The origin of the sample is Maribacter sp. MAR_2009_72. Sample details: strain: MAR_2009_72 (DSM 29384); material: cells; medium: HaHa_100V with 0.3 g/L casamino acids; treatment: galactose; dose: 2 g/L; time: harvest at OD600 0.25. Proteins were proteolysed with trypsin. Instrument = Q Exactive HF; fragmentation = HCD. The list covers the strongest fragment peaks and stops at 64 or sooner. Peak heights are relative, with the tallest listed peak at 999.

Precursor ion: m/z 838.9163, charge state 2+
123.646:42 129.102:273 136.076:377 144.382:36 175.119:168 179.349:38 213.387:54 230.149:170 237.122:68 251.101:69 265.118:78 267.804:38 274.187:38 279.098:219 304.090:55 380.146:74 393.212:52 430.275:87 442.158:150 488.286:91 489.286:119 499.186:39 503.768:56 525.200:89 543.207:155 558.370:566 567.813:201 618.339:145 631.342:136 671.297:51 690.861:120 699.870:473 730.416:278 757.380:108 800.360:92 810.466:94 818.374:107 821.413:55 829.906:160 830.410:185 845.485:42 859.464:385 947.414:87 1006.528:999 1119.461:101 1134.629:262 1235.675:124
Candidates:
#1 YDYTKFEGDKGVVR | 99%
Share of listed intensity explained: 85% | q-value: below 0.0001 | Residues whose order the peaks leave open: G8-D9, G11-V12
Peak annotations:
1006.528 → y9
558.370 → y5
699.870 → y12²⁺
859.464 → y8
136.076 → Y immonium
730.416 → y7
1134.629 → y10
279.098 → b2
567.813 → y10²⁺
830.410 → parent-NH3²⁺
230.149 → int. TK
175.119 → y1
829.906 → parent-H2O²⁺
543.207 → b4
442.158 → b3
618.339 → y11²⁺
1235.675 → y11
690.861 → y12-H2O²⁺
757.380 → y13²⁺
818.374 → b6
1119.461 → b9
800.360 → b6-H2O
525.200 → b4-H2O
947.414 → b7
430.275 → y4
265.118 → int. YT
380.146 → int. DYT
251.101 → a2
237.122 → int. YT-CO
503.768 → y9²⁺
393.212 → int. YTK
671.297 → b5
274.187 → y2